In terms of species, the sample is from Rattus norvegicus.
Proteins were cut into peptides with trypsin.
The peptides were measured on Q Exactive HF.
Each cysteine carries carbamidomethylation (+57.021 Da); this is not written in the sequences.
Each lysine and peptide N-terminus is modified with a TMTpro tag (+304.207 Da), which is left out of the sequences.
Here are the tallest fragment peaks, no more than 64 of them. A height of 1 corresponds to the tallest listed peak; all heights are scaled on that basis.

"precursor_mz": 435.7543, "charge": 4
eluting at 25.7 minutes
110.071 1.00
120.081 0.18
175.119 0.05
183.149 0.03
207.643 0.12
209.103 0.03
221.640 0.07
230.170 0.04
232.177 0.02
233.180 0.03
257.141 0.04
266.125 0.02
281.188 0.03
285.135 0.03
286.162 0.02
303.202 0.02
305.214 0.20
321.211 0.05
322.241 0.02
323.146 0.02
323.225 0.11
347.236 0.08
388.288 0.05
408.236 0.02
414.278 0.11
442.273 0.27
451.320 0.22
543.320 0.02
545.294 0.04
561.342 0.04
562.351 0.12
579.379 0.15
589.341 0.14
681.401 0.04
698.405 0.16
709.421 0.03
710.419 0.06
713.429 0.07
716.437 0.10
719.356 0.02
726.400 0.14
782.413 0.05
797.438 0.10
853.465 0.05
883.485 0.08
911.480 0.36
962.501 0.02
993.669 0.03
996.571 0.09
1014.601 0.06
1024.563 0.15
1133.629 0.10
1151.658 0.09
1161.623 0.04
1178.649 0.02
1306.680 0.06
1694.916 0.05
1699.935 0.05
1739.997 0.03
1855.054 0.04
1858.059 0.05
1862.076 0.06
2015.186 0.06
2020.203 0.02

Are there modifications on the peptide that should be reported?
No, there is none to report.

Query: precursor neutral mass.
1738.988 Da, found by subtracting 1.00728 from the m/z and multiplying the difference by 4.

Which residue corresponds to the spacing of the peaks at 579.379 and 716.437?
Measured gap 137.058 versus residue mass 137.059: a match to histidine (H).

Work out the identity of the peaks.
110.071 (imm H), 120.081 (imm F), 209.103 (HA internal), 221.640 (b1^2+), 257.141 (FH-CO internal), 266.125 (HQ internal), 285.135 (FH internal), 305.214 (whole tag), 323.146 (HAN internal), 414.278 (a1), 442.273 (b1), 451.320 (y1), 561.342 (a2), 562.351 (y2-NH3), 579.379 (y2), 589.341 (b2), 698.405 (a3), 716.437 (y3), 726.400 (b3), 797.438 (b4), 883.485 (a5), 911.480 (b5), 996.571 (a6), 1014.601 (y6), 1024.563 (b6), 1133.629 (a7), 1151.658 (y7), 1161.623 (b7), 1739.997 (precursor)

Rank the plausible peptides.
HFHANLHQK
Conf.: 99%

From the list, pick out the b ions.
b1, b2, b3, b4, b5, b6 and b7.

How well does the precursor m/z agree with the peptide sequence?
From the calculated m/z, 435.7542, an error of +0.3 ppm follows.